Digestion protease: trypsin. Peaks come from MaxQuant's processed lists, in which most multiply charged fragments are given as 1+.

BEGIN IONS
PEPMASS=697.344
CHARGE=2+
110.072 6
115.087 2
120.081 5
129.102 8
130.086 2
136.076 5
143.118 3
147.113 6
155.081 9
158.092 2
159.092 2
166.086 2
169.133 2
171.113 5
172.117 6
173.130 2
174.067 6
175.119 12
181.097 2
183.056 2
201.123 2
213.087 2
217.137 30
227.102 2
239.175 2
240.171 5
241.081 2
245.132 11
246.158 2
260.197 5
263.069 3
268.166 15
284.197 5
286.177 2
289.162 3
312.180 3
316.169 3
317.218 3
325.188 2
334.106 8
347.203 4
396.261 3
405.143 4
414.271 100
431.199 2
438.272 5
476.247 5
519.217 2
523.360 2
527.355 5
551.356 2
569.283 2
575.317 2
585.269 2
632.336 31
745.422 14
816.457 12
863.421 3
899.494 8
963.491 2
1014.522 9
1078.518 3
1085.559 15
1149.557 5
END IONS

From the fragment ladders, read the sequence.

Precursor neutral mass is 1392.673 Da (m/z 697.344, charge state 2+).

Start at 19.018 (water plus a proton) and follow the y series from the C-terminus:
y1 175.119: +156.101 = R
y2 246.158: +71.039 = A
y3 347.203: +101.045 = T
y4 476.247: +129.044 = E
y5 575.317: +99.070 = V
y6 632.336: +57.019 = G
y7 745.422: +113.086 = L/I
y8 816.457: +71.035 = A
y9 963.491: +147.034 = M(+15.99)
y10 1078.518: +115.027 = D
y11 1149.557: +71.039 = A
MH+ - last y ion: 244.12 = perhaps F + P, or L/I + M (order unknown)

The b ions, taken from the N-terminus, build up from a proton (1.007):
b2 245.132: +244.125 = perhaps F + P, or L/I + M (order unknown)
b3 316.169: +71.037 = A
b4 431.199: +115.030 = D

These steps get as far as [244.125]ADM[Oxidation]ALGVETAR, leaving the gaps open. L = Leu or Ile.

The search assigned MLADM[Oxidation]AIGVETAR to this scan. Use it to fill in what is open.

- ML: calculated 244.125, observed 244.125
Calculated mass 1392.674 Da; observed 1392.673 Da.

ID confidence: confident, 99%
Peak labels: 175.12 y1 +R; 246.16 y2 +A; 347.20 y3 +T; 476.25 y4 +E; 575.32 y5 +V; 632.34 y6 +G; 745.42 y7 +I; 816.46 y8 +A; 963.49 y9 +M[Oxidation]; 1078.52 y10 +D; 1149.56 y11 +A; 245.13 b2 +ML; 316.17 b3 +A; 431.20 b4 +D; 158.09 y1-NH3; 899.49 y9-CH4SO; 1014.52 y10-CH4SO; 1085.56 y11-CH4SO; 585.27 b6-CH4SO; 217.14 a2; 334.11 internal ADM[Oxidation]; 405.14 internal ADM[Oxidation]A